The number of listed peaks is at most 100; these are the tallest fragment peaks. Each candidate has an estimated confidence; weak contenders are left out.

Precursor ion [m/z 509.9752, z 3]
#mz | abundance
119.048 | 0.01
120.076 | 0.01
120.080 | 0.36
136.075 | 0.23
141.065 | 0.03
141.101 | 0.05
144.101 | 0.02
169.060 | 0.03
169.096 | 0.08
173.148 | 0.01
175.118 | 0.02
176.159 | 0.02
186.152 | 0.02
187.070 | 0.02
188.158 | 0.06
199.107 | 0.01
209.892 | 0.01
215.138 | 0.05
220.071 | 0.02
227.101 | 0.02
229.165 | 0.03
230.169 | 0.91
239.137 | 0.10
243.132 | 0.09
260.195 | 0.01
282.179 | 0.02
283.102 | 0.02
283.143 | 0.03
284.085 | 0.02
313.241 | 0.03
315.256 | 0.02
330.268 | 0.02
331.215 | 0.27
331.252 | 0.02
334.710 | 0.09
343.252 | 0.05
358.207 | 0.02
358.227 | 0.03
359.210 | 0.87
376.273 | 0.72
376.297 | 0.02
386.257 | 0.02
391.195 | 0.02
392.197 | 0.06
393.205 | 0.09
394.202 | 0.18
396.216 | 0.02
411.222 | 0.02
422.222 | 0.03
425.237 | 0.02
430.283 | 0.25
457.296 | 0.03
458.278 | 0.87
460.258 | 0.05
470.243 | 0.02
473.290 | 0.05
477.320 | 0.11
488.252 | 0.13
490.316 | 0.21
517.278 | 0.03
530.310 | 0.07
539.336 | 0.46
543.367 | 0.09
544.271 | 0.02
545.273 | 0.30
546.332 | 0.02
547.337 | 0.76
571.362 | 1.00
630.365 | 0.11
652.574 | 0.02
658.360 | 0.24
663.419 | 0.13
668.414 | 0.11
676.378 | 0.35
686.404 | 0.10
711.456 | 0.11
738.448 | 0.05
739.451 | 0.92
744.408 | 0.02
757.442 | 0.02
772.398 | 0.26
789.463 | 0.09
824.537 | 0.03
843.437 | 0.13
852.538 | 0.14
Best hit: (tmt)-EVLPALEGNK(tmt) (prob. 99%)
Chemical formula: C63[13C]8H120N14[15N]2O20
Monoisotopic mass: 1526.9074 Da
Precursor error: -2.4 ppm
Explained intensity: 67%
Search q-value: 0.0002
Measured neutral mass: 1526.904 Da
Assigned peaks: 141.101 = int(PA-CO), 169.060 = int(EG-H2O), 169.096 = int(PA), 187.070 = int(EG), 215.138 = int(LE-CO), 230.169 = cleaved tag, 243.132 = int(LE), 282.179 = int(LPA), 331.215 = a1, 359.210 = b1, 376.273 = y1, 411.222 = int(PALE), 430.283 = a2, 458.278 = b2, 473.290 = y2-NH3, 490.316 = y2, 530.310 = y3-NH3, 543.367 = a3, 547.337 = y3, 571.362 = b3, 668.414 = b4, 676.378 = y4, 711.456 = a5, 739.451 = b5, 789.463 = y5, 824.537 = a6, 852.538 = b6
Probably co-isolated: (tmt)-EEGLNAFYK(tmt)/3 at m/z 510.28, with 488.252 = b2, 539.336 = y2, 545.273 = b3, 658.360 = b4, 686.404 = y3, 757.442 = y4, 772.398 = b5, 843.437 = b6

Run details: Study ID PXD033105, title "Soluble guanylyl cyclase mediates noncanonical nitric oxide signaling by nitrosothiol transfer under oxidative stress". The study's record names Mus musculus and Rattus norvegicus. Protease: trypsin. Instrument of acquisition: Q Exactive HF.